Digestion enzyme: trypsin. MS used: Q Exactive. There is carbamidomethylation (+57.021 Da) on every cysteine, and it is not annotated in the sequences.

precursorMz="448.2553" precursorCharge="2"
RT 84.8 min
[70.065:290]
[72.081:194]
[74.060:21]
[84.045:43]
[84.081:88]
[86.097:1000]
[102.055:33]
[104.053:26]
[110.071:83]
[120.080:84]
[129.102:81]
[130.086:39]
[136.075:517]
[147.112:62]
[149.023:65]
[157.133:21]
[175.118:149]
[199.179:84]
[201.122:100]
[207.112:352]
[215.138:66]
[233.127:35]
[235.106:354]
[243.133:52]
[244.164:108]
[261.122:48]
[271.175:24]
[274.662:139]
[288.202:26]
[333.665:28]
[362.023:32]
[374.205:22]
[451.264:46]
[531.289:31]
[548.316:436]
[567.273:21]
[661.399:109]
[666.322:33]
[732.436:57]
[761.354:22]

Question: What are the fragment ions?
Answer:
ion	m/z
y1 +R	175.118
y2 +L	288.202
y3 +Y	451.264
y4 +P	548.316
y4(2+)	274.662
y5 +L	661.399
y6 +A	732.436
b2 +YA	235.106
y2-17	271.175
y4-17	531.289
a2	207.112
int(PY-28)	233.127
int(PY)	261.122
int(LPY)	374.205
imm P	70.065
imm L/I	86.097
imm Y	136.075

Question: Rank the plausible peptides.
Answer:
#1 YALPYLR (prob. 0.99)

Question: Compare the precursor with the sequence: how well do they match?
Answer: Calculated m/z: 448.2554; error: -0.3 ppm.

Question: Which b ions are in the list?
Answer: b2.

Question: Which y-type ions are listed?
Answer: y1, y2, y3, y4, y5 and y6.